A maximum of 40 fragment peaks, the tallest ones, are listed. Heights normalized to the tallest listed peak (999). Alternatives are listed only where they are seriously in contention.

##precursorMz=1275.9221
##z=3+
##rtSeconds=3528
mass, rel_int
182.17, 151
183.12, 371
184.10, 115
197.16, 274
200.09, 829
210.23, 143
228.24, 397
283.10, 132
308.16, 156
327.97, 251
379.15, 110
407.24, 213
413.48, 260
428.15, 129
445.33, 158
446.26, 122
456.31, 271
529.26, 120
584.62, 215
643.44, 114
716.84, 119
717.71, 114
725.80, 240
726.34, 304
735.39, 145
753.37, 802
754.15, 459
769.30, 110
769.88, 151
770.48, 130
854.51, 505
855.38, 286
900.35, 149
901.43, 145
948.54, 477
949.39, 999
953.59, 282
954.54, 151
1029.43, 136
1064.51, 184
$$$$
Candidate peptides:
- QVPVMQGAGMQGASMQGGSQPGGFSPGQSQVTPQDHEK (90%)
Modified residues: none | Calculated mass: 3824.7305 Da | Precursor mass error: +3.7 ppm | Share of listed intensity explained: 44% | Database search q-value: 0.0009 | Protein's organism: Mus musculus | Precursor neutral mass: 3824.744 Da
Fragment annotation: y6 (753.37), y7 (854.51), y8 (953.59), y18 2+ (948.54), b2 (228.24), y6-H2O (735.39), y9-NH3 (1064.51), b2-H2O (210.23), b3-NH3 (308.16), b4-NH3 (407.24), a2 (200.09), y7 M+1 (855.38), y8 M+1 (954.54)

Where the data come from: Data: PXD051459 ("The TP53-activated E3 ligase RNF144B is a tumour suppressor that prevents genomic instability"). The sample was taken from Mus musculus. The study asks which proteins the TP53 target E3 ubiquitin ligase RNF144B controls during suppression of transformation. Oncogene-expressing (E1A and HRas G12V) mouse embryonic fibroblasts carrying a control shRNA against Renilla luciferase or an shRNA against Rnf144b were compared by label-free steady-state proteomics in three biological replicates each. Recorded for this sample: material: oncogene-expressing (E1A, HRas G12V) mouse embryonic fibroblasts; genotype: Rnf144b knockdown (shRNA); medium: DMEM with 10% FBS. The proteins were cleaved with trypsin. Mass spectrometer Orbitrap Eclipse, fragmentation HCD. Fragment m/z values are accurate only to about 0.5.